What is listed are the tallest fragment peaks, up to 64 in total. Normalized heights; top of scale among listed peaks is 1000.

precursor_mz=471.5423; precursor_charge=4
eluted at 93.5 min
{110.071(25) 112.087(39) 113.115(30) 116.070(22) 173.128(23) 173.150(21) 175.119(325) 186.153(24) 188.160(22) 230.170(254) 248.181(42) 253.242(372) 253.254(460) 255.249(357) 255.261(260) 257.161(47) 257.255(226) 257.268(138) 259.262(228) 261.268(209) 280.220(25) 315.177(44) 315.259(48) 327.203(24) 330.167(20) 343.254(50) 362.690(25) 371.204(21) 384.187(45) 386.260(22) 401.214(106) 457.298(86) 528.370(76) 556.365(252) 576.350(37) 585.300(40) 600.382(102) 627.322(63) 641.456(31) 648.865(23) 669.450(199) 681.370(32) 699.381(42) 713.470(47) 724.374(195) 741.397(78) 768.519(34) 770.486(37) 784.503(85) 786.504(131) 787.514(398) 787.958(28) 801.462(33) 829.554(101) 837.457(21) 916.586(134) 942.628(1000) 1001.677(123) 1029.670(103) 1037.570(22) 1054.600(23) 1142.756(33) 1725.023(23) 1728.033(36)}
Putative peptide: [TMT6plex]-K[TMT6plex]LESLLPSRPER 99%
Molecular formula: C78[13C]8H149N21[15N]2O23 | Monoisotopic mass: 1882.1406 Da | Error: -0.3 ppm | Matched intensity: 24% | Backbone bonds with an ion: 7 of 11 | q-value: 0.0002 | From protein: DnaJ homolog subfamily A member 2 (MGAL_10B049415, A0A8B6CJG7) | Protein positions: 306-317 | Taxon: Mytilus galloprovincialis | Neutral mass: 1882.140 Da | Order not fixed by the main ion series: L2-E3, P7-R9, P10-E11
Fragment assignments: y1 +R 175.119 | y3 +PE 401.214 | y6 +PSR 741.397 | y6++ 371.204 | y9 +SLL 1054.600 | y11++ +LE 648.865 | b3 +[TMT6plex]-K[TMT6plex]LE 829.554 | b4 +S 916.586 | b5 +L 1029.670 | b6 +L 1142.756 | y3-NH3 384.187 | y5-NH3 627.322 | y6-NH3 724.374 | y6-NH3++ 362.690 | y7-NH3 837.457 | y9-NH3 1037.570 | a5 1001.677 | R-NH3 immonium 112.087 | whole tag 230.170

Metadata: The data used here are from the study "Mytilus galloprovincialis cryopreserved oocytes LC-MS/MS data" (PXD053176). The sample was taken from Mytilus galloprovincialis. Experimental condition: material: oocytes; multiplexed conditions: seawater control, DMSO 1.5 M, ethylene glycol 1.5 M, each cryoprotectant with flash freezing or monitored slow freezing; fraction: 7. Proteolysis: trypsin. Mass spectrometer: LTQ Orbitrap Elite.